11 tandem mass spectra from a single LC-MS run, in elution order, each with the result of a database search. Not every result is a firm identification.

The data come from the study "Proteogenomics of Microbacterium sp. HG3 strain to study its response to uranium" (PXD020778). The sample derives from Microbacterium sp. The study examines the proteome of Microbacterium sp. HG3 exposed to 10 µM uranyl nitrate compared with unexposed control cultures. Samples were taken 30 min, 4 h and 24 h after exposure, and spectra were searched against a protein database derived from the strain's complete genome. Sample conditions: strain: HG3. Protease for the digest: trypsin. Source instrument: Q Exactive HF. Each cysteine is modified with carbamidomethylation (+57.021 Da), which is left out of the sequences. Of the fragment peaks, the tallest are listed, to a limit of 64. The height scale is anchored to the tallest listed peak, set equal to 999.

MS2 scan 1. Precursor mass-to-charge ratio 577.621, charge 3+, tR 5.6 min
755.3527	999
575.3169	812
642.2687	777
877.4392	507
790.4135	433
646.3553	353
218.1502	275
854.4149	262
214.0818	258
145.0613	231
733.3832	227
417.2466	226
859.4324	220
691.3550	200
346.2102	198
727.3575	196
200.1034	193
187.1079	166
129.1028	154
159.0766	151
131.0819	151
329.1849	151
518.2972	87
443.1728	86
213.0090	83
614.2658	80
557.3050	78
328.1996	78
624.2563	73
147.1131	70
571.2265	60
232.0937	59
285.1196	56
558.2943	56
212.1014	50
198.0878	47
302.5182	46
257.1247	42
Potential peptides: {"TM(ox)GHAGAIVSGSAGTAQAK": 0.99}
Bond coverage: 14 of 18
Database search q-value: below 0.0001
Observed mass: 1729.841 Da
Residues the ladder does not order: T1-H4, A5-G6
Peak labels:
y1-H2O 129.1028
int(SA-CO) 131.0819
int(SG) 145.0613
y1 147.1131
int(SA) 159.0766
int(VS) 187.1079
int(AQ) 200.1034
int(SGS-H2O) 214.0818
y2 218.1502
int(SGS) 232.0937
y3-H2O 328.1996
y3-NH3 329.1849
y3 346.2102
y4 417.2466
b4 443.1728
y5 518.2972
y6-H2O 557.3050
y6-NH3 558.2943
b6 571.2265
y6 575.3169
b7-H2O 624.2563
b7 642.2687
y7 646.3553
b8-CH4SO 691.3550
a8 727.3575
y8 733.3832
b8 755.3527
y9 790.4135
b9 854.4149
y10-H2O 859.4324
y10 877.4392

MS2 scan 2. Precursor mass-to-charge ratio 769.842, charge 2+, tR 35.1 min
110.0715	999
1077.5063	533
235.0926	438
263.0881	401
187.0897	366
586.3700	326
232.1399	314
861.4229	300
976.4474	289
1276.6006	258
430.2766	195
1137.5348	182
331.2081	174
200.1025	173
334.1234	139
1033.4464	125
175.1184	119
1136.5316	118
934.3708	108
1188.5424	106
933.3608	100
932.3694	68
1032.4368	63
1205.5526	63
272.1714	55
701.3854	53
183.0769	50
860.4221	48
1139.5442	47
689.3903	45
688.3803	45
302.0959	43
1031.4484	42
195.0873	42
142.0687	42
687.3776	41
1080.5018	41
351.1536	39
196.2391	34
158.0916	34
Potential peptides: {"MMAQTDCDGVVVGR": 0.99}
Bond coverage: 11 of 13
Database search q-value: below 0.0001
Observed mass: 1537.669 Da
Residues the ladder does not order: G9-V10
Peak labels:
y1-NH3 158.0916
y1 175.1184
int(AQ) 200.1025
y2 232.1399
a2 235.0926
b2 263.0881
y3 331.2081
b3 334.1234
y4 430.2766
y6 586.3700
y7 701.3854
y8 861.4229
y9 976.4474
y10 1077.5063
y11-NH3 1188.5424
y11 1205.5526
y12 1276.6006
Looks chimeric with: DGEMVRDEVHGGYGDTSNIPR/3 at m/z 768.68, with y2 272.1714, b3 302.0959, y6 687.3776, b8 932.3694, b9 1031.4484, y11 1136.5316

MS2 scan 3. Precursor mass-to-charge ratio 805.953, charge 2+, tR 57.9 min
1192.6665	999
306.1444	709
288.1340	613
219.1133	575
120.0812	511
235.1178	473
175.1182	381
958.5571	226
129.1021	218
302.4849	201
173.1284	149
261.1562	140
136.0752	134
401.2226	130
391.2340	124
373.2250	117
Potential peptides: {"FASIPHATLIAVEGGK": 0.90}
Bond coverage: 5 of 15
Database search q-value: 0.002
Observed mass: 1609.891 Da
Residues the ladder does not order: F1-A2, P5-H6, A7-E13, G14-K16
Peak labels:
Imm-F 120.0812
y1-H2O 129.1021
b2 219.1133
int(PH) 235.1178
y3 261.1562
b3-H2O 288.1340
b3 306.1444
b4-H2O 401.2226
y10 958.5571
y12 1192.6665

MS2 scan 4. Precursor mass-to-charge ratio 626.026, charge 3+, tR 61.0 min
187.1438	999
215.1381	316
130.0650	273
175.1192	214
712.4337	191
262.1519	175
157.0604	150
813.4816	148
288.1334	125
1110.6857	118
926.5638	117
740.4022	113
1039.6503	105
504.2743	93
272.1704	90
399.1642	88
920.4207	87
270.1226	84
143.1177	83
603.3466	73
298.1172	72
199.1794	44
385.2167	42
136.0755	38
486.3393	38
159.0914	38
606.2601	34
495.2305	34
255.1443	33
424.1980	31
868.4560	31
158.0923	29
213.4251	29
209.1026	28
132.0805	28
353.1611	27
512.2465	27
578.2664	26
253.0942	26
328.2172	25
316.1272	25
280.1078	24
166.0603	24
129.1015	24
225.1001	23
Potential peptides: {"TLQAGSAHALITPELVVR": 0.90}
Bond coverage: 8 of 17
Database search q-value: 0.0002
Observed mass: 1875.056 Da
Residues the ladder does not order: T1-L2, Q3-H8, P13-E14, L15-V17
Peak labels:
y1-NH3 158.0923
y1 175.1192
a2 187.1438
int(AH) 209.1026
b2 215.1381
y4 486.3393
y6 712.4337
y7 813.4816
y8 926.5638
y9 1039.6503
y10 1110.6857

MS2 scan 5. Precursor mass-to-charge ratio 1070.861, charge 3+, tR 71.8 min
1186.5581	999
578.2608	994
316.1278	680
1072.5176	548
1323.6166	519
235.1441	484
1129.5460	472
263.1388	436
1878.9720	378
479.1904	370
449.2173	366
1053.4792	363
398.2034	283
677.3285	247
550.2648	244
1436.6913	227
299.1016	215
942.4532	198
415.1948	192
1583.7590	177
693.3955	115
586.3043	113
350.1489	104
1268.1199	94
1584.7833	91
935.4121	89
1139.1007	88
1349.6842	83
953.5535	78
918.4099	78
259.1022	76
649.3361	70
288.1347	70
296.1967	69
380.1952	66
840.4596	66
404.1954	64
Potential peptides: {"VYWEVSGNPDGKPVVFLHGGPGSGTSPWQR": 0.90}
Bond coverage: 13 of 29
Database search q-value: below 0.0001
Observed mass: 3209.561 Da
Residues the ladder does not order: V1-Y2, S6-N8, P9-K12, P13-V15, P21-S26, P27-R30
Peak labels:
a2 235.1441
int(SGN) 259.1022
b2 263.1388
int(WE-CO) 288.1347
int(PVV) 296.1967
int(WE) 316.1278
int(YW) 350.1489
int(PDGK) 398.2034
int(WEV) 415.1948
b3 449.2173
int(YWE) 479.1904
a4 550.2648
b4 578.2608
y4 586.3043
a5 649.3361
b5 677.3285
b8-NH3 918.4099
b8 935.4121
y10 1072.5176
y11 1129.5460
y12 1186.5581
y13 1323.6166
y14 1436.6913
y15 1583.7590
y18 1878.9720

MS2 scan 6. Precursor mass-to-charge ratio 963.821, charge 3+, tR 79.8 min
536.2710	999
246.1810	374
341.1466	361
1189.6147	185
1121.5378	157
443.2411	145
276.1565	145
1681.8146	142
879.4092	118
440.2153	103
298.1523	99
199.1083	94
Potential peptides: {"KWGAPTITNDGVSIAKEIELDDPYEK": 0.60}
Observed mass: 2888.441 Da
Peak labels:
int(PT) 199.1083
y2 276.1565
b2-NH3 298.1523
y7^2 440.2153
b4 443.2411
y4 536.2710
y7 879.4092
y9 1121.5378

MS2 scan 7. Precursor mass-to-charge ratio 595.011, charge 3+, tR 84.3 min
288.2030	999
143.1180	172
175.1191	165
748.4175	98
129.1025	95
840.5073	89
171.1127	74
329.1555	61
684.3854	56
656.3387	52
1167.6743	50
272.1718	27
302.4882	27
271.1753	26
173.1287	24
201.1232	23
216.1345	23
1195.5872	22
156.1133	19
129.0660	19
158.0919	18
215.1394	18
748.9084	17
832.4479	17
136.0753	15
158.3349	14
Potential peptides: {"GIITALRDVLDRGDIR": 0.90}
Bond coverage: 4 of 15
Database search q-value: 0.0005
Observed mass: 1782.011 Da
Residues the ladder does not order: G1-I2, I3-D11, R12-D14
Peak labels:
a2 143.1180
y1-NH3 158.0919
b2 171.1127
y1 175.1191
int(IT) 215.1394
y2-NH3 271.1753
y2 288.2030
int(DRG) 329.1555
b14^2 748.4175
b11 1167.6743

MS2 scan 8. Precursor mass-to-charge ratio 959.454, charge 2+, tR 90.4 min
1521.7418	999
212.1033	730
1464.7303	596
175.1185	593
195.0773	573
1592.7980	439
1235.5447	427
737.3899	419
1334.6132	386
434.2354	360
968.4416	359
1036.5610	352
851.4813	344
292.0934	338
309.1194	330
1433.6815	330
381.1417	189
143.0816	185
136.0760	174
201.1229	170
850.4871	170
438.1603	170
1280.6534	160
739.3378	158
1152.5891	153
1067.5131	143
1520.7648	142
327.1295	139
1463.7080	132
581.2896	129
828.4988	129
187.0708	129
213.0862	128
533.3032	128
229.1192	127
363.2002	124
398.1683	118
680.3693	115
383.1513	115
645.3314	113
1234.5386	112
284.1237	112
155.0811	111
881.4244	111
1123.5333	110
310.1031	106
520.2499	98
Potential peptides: {"NPDAGPSQDWLGFVASTR": 0.99}
Bond coverage: 12 of 17
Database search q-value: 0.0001
Observed mass: 1916.893 Da
Residues the ladder does not order: N1-P2, P6-D9, S16-T17
Peak labels:
int(GP) 155.0811
y1 175.1185
int(DA) 187.0708
b2-NH3 195.0773
b2 212.1033
int(PD) 213.0862
int(PDA) 284.1237
b3-H2O 309.1194
b3-NH3 310.1031
b3 327.1295
y3 363.2002
b4-NH3 381.1417
b4 398.1683
y4 434.2354
b5-NH3 438.1603
y5 533.3032
y6 680.3693
y7 737.3899
y8 850.4871
y9 1036.5610
y13 1463.7080
y14 1520.7648
Looks chimeric with: NHMVVMPDADIDAAADAAVSAAYGSAGER/3 at m/z 959.10, with b3 383.1513, b5 581.2896, y7 739.3378, y10 968.4416, y11 1067.5131

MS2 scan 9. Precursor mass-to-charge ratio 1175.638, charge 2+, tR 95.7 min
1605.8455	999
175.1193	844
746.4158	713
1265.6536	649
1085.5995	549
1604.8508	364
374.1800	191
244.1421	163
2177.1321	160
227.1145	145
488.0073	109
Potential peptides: {"SRFIIEPLEPGFGYTIGNALR": 0.60}
Observed mass: 2349.261 Da
Peak labels:
y1 175.1193
b2-NH3 227.1145
b2 244.1421
b3-NH3 374.1800
b6 746.4158
b9 1085.5995
y12 1265.6536
y15 1604.8508

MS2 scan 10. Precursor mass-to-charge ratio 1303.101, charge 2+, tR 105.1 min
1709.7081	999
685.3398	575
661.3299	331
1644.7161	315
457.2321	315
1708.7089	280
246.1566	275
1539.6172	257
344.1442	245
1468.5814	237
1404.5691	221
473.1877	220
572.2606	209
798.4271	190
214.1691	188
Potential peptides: {"LDDLEVLVGLANEM(ox)GDEDSAQEAR": 0.90}
Bond coverage: 7 of 23
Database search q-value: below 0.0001
Observed mass: 2604.187 Da
Residues the ladder does not order: L1-D3, E5-V6, G9-D18, S19-E22, A23-R24
Peak labels:
y2 246.1566
b3 344.1442
b4 457.2321
int(DDLE) 473.1877
y6 661.3299
b6 685.3398
b7 798.4271
y16-CH4SO 1644.7161
y16 1708.7089

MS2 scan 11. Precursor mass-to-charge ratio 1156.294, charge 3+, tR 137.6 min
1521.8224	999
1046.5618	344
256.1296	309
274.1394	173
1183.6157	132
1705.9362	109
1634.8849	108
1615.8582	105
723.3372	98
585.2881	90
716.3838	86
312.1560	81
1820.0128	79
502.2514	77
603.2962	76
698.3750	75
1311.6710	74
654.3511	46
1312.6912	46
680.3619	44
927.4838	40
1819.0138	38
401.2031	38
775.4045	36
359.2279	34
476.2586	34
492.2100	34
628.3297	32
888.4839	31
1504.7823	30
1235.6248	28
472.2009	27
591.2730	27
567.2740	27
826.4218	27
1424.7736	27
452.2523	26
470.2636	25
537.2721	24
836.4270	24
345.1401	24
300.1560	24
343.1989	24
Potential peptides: {"TTAIDTLQTIFSEQVLAIPLGAHPLLGEFNTR": 0.90}
Bond coverage: 15 of 31
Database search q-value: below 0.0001
Observed mass: 3465.860 Da
Residues the ladder does not order: T1-A3, I4-D5, Q8-V15, G21-A22, P24-L25, G27-E28, F29-R32
Peak labels:
b3-H2O 256.1296
b3 274.1394
int(AID) 300.1560
int(TLQ) 343.1989
int(SEQ) 345.1401
int(TAID) 401.2031
int(EQVL) 470.2636
int(PLGAH) 476.2586
int(FSEQ) 492.2100
b5 502.2514
y4 537.2721
b6-H2O 585.2881
b6 603.2962
b7-H2O 698.3750
b7 716.3838
y6 723.3372
b8-H2O 826.4218
y7 836.4270
b9-H2O 927.4838
y9 1046.5618
y10 1183.6157
y12 1311.6710
y13 1424.7736
y14-NH3 1504.7823
y14 1521.8224
y15 1634.8849
y16 1705.9362
y17 1819.0138
y17 M+1 1820.0128